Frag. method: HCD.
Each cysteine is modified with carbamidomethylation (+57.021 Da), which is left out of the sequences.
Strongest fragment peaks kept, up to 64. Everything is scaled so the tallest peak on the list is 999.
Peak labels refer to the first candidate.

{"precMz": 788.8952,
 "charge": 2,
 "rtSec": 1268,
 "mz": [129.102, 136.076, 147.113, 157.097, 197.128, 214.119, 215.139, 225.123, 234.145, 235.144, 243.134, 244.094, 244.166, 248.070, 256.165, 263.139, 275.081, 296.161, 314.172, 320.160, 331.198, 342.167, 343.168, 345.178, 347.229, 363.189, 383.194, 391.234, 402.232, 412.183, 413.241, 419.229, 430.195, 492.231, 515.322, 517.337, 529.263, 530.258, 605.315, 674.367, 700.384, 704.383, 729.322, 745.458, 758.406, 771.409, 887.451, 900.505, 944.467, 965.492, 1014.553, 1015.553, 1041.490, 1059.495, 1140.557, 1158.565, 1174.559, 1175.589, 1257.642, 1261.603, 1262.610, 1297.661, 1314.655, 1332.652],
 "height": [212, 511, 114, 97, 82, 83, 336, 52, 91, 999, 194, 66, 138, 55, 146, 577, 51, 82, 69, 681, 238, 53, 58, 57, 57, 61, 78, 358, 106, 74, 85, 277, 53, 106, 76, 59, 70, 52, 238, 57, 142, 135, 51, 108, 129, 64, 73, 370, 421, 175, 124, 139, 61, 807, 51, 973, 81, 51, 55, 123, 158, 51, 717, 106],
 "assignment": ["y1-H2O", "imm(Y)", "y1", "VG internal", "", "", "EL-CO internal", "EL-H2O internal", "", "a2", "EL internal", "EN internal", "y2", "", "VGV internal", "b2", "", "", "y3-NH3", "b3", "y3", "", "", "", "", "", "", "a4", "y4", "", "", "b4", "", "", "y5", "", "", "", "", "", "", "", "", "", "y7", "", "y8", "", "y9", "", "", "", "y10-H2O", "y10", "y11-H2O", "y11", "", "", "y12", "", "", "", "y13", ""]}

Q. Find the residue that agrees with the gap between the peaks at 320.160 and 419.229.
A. A difference of 99.069 is observed; it matches valine (V), residue mass 99.068.

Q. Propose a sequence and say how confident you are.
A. YVGVVDGENELASPK (confidence 99%)